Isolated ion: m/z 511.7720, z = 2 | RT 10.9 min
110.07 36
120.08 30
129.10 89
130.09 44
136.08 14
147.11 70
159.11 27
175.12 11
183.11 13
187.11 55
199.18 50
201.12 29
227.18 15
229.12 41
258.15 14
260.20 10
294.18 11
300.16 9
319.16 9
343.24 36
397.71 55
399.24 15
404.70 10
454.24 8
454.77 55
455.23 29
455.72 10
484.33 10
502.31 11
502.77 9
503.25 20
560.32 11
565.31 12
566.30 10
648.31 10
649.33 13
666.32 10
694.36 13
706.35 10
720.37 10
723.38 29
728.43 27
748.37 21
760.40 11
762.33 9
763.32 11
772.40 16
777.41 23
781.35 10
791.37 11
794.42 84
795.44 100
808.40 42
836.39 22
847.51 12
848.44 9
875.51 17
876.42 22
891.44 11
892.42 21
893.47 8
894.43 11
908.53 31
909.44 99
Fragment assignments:
147.11,y1 +K
560.32,y4 +REQ
723.38,y5 +Y
794.42,y6 +A
397.71,y6(2+)
909.44,y7 +D
455.23,y7(2+)
229.12,b2 +LD
300.16,b3 +A
748.37,b6 +YRE
129.10,y1-H2O
130.09,y1-NH3
258.15,y2-NH3
706.35,y5-NH3
891.44,y7-H2O
892.42,y7-NH3
201.12,a2
720.37,a6
502.77,p-H2O(2+)
503.25,p-NH3(2+)
136.08,imm Y
Shortlist:
  LDAYREQK (0.99)
Modified residues: none
Calculated mass: 1021.5193 Da
Error: +10.0 ppm
Explained intensity: 45%
Bond coverage: 6 of 7
Protein match: Lipoprotein, putative (DVU_1537, Q72BU7)
Observed mass: 1021.529 Da
Cleavage: one end was not made by the enzyme

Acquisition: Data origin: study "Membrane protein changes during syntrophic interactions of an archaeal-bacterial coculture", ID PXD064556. Species in the dataset: Nitratidesulfovibrio vulgaris str. Hildenborough and Methanococcus maripaludis S2. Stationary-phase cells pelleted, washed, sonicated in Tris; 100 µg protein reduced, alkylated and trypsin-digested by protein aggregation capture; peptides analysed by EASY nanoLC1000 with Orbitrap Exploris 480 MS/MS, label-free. The sample: material: whole cells; medium: CCMA medium, anaerobic, 37 °C; time: stationary phase. The protease here was trypsin. Instrument: Orbitrap Exploris 480 (fragmentation by HCD).